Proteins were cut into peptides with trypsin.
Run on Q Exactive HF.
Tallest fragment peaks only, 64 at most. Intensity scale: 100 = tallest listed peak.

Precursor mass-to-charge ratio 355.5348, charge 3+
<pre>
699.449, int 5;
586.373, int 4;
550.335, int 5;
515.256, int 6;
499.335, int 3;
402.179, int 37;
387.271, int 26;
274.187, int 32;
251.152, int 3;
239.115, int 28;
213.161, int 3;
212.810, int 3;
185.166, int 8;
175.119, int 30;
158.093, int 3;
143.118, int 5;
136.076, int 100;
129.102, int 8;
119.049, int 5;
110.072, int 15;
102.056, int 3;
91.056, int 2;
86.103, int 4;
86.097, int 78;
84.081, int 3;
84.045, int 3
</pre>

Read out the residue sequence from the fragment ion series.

At charge 3+, a precursor m/z of 355.5348 gives a neutral mass of 1063.583 Da.

The y series goes from the C-terminus, and its starting value is water plus a proton (19.018):
y1 175.119: +156.101 = R
y2 274.187: +99.068 = V
y3 387.271: +113.084 = L/I
y4 550.335: +163.064 = Y
The gap from the last y ion to the whole peptide (MH+) is 514.25, which corresponds to a gap, left open

The b-ion series, read from the N-terminus, with a start of 1.007 (one proton):
b2 239.115: +238.108 = maybe H + T; order not shown
b3 402.179: +163.064 = Y
b4 515.256: +113.077 = L/I

Combined: [238.108 Da]YLYLVR. These steps give only the mass of each gap. L stands for leucine or isoleucine, which have the same mass.

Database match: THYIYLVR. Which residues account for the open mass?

Gap 238.108 -> TH (238.107)
The whole peptide comes to 1063.581 Da, against 1063.583 measured.

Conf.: 99%
Ions assigned:
175.119	y1 +R
274.187	y2 +V
387.271	y3 +L
550.335	y4 +Y
239.115	b2 +TH
402.179	b3 +Y
515.256	b4 +I
158.093	y1-NH3
185.166	int. LV-CO
213.161	int. LV
86.097	L/I immonium
110.072	H immonium
136.076	Y immonium